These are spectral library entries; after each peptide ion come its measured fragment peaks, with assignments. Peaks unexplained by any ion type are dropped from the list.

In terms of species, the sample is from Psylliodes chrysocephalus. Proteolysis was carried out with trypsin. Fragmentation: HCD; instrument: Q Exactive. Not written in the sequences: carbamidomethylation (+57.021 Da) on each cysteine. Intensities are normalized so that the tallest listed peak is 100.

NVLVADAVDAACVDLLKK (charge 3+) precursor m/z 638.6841
147.1128:10.9 <y_1+>,
185.1648:55.1 <internal VL-CO>,
186.1238:100.0 <a_2+>,
186.1659:6.5 <internal VL-CO 13C>,
187.0709:6.9 <internal AD>,
213.1598:25.4 <internal VL>,
214.1187:42.6 <b_2+>,
258.1086:14.9 <internal ADA>,
275.2071:6.9 <y_2+>,
286.1394:15.1 <internal VAD>,
327.2026:24.1 <b_3+>,
342.2031:6.8 <internal DLL>,
357.1763:14.7 <internal VADA>,
501.3760:6.4 <y_4+>,
709.3707:8.2 <y_13++>,
744.8907:19.9 <y_14++>,
794.4263:13.4 <y_15++>,
850.9690:11.8 <y_16++>,
875.5038:11.8 <y_7+>,
946.5354:16.8 <y_8+>,
1017.5715:13.6 <y_9+>,
1132.6036:38.7 <y_10+>,
1231.6697:11.1 <y_11+>
Posterior probability: 99%

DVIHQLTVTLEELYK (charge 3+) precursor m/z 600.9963
129.1027:21.5 <y_1-H2O+>,
130.0867:14.9 <y_1-NH3+>,
136.0757:26.0 <immonium Y>,
147.1130:30.3 <y_1+>,
173.1287:20.9 <internal TV-CO>,
187.1080:88.1 <a_2+>,
187.1442:60.4 <internal LT-CO>,
201.1237:20.9 <internal TV>,
215.1029:32.6 <b_2+>,
215.1388:43.7 <internal LT>,
243.1340:28.3 <internal LE>,
251.1498:19.0 <internal IH>,
259.0923:15.1 <internal EE>,
266.1249:7.7 <internal HQ>,
310.1764:49.1 <y_2+>,
372.1742:27.5 <internal LEE>,
379.2075:23.5 <internal IHQ>,
395.2175:18.3 <b_7-H2O++>,
404.2221:24.9 <b_7++>,
423.2615:27.9 <y_3+>,
465.2471:34.0 <b_4+>,
552.3036:30.4 <y_4+>,
593.3055:48.9 <b_5+>,
681.3436:89.7 <y_5+>,
706.3894:45.5 <b_6+>,
789.4245:81.2 <b_7-H2O+>,
794.4283:66.8 <y_6+>,
807.4370:45.6 <b_7+>,
888.4894:27.6 <b_8-H2O+>,
895.4766:100.0 <y_7+>,
989.5411:17.3 <b_9-H2O+>,
994.5440:23.6 <y_8+>
Posterior probability: 99%

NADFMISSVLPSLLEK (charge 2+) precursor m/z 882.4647
147.1128:10.4 <y_1+>,
158.0922:15.9 <a_2+>,
169.0607:10.5 <b_2-NH3+>,
186.0874:65.2 <b_2+>,
243.1331:10.0 <internal LE>,
263.1029:11.2 <internal DF>,
279.1157:8.9 <internal FM>,
298.1755:7.9 <internal LPS>,
301.1142:47.2 <b_3+>,
334.1396:8.8 <internal ADF>,
389.2371:12.1 <y_3+>,
394.1427:11.3 <internal DFM>,
411.2603:11.1 <internal LPSL>,
420.1896:10.8 <a_4+>,
431.1529:7.2 <b_4-NH3+>,
448.1819:45.2 <b_4+>,
540.3048:8.5 <internal PSLLE>,
562.1952:9.9 <b_5-NH3+>,
579.2208:32.7 <b_5+>,
686.4091:100.0 <y_6+>,
692.3069:13.1 <b_6+>,
799.4940:39.8 <y_7+>,
898.5623:16.4 <y_8+>,
985.5946:27.9 <y_9+>,
1072.6260:90.3 <y_10+>,
1185.7130:47.2 <y_11+>,
1316.7512:22.4 <y_12+>,
1463.8177:10.4 <y_13+>
Posterior probability: 99%